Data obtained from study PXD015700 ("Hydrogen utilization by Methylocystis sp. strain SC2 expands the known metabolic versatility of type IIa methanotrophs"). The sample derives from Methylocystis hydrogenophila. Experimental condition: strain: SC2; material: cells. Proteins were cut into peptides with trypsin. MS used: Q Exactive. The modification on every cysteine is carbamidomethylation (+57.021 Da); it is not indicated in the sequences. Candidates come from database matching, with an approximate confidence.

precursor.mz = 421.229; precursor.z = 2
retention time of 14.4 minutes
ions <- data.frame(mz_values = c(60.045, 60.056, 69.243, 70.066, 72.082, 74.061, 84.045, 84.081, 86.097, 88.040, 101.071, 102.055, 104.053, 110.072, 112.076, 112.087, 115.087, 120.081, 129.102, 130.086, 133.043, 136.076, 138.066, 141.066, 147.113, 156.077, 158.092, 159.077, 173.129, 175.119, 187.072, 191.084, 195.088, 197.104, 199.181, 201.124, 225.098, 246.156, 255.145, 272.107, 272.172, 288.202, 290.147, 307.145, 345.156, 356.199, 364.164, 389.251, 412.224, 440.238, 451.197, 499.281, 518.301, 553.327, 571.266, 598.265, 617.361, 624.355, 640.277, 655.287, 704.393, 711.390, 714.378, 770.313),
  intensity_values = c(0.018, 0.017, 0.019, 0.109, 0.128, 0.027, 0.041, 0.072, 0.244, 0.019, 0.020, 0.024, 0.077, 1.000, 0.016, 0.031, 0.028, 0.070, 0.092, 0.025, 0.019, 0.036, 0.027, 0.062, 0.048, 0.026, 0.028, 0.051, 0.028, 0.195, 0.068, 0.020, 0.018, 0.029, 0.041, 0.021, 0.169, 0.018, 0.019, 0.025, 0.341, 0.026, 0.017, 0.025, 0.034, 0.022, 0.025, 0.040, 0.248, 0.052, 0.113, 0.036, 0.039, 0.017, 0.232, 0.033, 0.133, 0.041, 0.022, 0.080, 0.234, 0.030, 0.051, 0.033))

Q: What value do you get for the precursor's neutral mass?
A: 840.443 Da = 2 × (m/z − 1.00728).

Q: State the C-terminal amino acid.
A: R (arginine).

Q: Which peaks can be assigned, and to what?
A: 175.119 = y1+ +R | 288.202 = y2+ +L | 389.251 = y3+ +T | 617.361 = y5+ +VE | 704.393 = y6+ +S | 225.098 = b2+ +HS | 158.092 = y1-NH3+ | 197.104 = a2+ | 412.224 = p-H2O++ | 60.045 = immonium S | 72.082 = immonium V | 74.061 = immonium T | 84.045 = immonium E-H2O | 86.097 = immonium L/I | 102.055 = immonium E | 110.072 = immonium H | 112.087 = immonium R-NH3

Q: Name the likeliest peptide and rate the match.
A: HSVETLR
Assignment confidence: 0.99

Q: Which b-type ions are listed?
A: b2.

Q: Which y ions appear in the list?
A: y1, y2, y3, y5 and y6.

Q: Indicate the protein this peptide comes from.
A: Efflux RND transporter permease subunit (EHO51_18580, A0A3G8MCB0, Methylocystis rosea), residues 334 to 340.

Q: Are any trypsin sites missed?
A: No, none.